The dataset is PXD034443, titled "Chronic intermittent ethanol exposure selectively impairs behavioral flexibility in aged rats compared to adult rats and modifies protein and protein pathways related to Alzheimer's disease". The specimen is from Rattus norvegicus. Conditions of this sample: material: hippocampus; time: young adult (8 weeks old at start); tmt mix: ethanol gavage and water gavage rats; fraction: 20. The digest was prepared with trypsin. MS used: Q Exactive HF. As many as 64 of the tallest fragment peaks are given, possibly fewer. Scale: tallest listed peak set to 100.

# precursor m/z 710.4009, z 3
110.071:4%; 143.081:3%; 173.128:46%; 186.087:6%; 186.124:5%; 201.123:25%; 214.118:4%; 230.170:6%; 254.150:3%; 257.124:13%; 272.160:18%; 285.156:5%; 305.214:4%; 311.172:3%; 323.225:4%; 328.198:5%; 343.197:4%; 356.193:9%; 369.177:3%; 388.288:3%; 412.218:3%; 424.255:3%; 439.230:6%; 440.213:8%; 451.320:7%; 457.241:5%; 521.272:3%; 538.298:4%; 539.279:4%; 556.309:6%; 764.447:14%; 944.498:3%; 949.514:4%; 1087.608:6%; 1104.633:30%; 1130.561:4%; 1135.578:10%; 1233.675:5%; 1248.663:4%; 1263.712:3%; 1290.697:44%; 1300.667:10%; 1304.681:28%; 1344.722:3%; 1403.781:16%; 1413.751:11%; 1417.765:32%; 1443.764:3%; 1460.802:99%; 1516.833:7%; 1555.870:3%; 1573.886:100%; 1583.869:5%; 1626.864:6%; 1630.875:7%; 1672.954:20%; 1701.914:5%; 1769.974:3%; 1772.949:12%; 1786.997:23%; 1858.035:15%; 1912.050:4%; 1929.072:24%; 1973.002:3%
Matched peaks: {"451.320": "y1", "764.447": "y4", "1104.633": "y7", "1233.675": "y8", "1290.697": "y9", "1403.781": "y10", "1460.802": "y11", "1573.886": "y12", "1672.954": "y13", "1786.997": "y14", "1858.035": "y15", "1929.072": "y16", "201.123": "b2", "272.160": "b3", "343.197": "b4", "457.241": "b5", "556.309": "b6", "1087.608": "y7-NH3", "1443.764": "y11-NH3", "1555.870": "y12-H2O", "1769.974": "y14-NH3", "1912.050": "y16-NH3", "254.150": "b3-H2O", "439.230": "b5-H2O", "440.213": "b5-NH3", "538.298": "b6-H2O", "539.279": "b6-NH3", "173.128": "a2", "143.081": "int AA", "186.087": "int AN", "186.124": "int NV-CO", "214.118": "int NV", "257.124": "int AAN", "285.156": "int ANV", "356.193": "int VAAN", "305.214": "tag ion"}
Hits:
#1 TVAANVIGIGEPSRPSEK[TMTpro], 99%
Modified residues: a TMTpro tag on K18
Molecular formula: C86[13C]7H158N24[15N]2O30
Calculated monoisotopic mass: 2128.1813 Da
Error: -0.2 ppm
Matched intensity: 75%
Bond coverage: 12 of 17
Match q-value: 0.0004
Protein: Contactin-4 (Cntn4, Q62845)
Species: Rattus norvegicus
Order not shown by the fragments: T1-V2, P12-R14, P15-E17